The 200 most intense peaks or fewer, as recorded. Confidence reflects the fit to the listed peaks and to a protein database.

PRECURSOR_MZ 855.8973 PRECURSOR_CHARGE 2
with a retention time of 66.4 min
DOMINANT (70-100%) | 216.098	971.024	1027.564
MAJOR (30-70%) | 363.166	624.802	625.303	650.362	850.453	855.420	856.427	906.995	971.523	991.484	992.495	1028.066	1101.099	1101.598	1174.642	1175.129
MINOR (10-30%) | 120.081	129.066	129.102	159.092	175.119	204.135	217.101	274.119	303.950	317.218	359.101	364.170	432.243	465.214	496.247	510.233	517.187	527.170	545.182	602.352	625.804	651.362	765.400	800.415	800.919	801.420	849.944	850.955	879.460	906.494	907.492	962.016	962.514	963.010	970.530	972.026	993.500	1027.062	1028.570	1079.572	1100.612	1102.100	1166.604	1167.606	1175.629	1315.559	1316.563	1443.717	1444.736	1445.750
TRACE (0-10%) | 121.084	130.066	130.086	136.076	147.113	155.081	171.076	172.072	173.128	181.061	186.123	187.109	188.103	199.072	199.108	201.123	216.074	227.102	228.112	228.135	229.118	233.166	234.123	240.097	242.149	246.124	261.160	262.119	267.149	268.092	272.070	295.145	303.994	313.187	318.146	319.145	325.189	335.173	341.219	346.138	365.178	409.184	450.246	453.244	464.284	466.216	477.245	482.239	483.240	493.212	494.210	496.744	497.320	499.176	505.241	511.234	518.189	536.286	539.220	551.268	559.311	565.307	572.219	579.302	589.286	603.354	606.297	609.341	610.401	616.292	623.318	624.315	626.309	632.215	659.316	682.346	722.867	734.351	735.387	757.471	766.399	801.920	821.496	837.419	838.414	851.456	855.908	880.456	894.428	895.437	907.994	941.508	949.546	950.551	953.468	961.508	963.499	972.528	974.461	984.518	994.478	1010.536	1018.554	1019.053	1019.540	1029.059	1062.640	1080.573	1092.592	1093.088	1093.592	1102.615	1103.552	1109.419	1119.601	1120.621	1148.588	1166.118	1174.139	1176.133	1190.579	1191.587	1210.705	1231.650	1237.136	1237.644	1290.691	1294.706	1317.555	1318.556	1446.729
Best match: [Gln->pyro-Glu]-QC[Carbamidomethyl]SWSSLNYGIDLGK - confident
Theoretical neutral mass: 1709.7719 Da | Bond coverage: 10 of 14 | From protein: Collagen triple helix repeat-containing protein 1 (CTHRC1, Q96CG8) | Protein positions: 108-122 | Neutral mass: 1709.780 Da
Labelled peaks: 147.113 y1; 204.135 y2; 317.218 y3; 432.243 y4; 602.352 y6; 879.460 y8; 1079.572 y10; 1166.604 y11; 272.070 b2; 359.101 b3; 545.182 b4; 632.215 b5; 129.102 y1-H2O; 130.086 y1-NH3; 186.123 y2-H2O; 187.109 y2-NH3; 1148.588 y11-H2O; 527.170 b4-H2O; 517.187 a4; 136.076 Imm-Y; 159.092 Imm-W; 518.189 a4 isotope; 603.354 y6 isotope; 880.456 y8 isotope; 1080.573 y10 isotope; 1167.606 y11 isotope

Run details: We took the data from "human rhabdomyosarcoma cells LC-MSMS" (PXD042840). Species of origin: Homo sapiens. Experimental condition: strain: RD cell line; EV-A71 strain H; material: cells; medium: DMEM with 2% FBS; treatment: EV-A71 infection + vehicle (PBS); dose: MOI 0.01; time: 24 h. Proteins were digested with trypsin. Note that the data were acquired on Q Exactive HF with HCD fragmentation.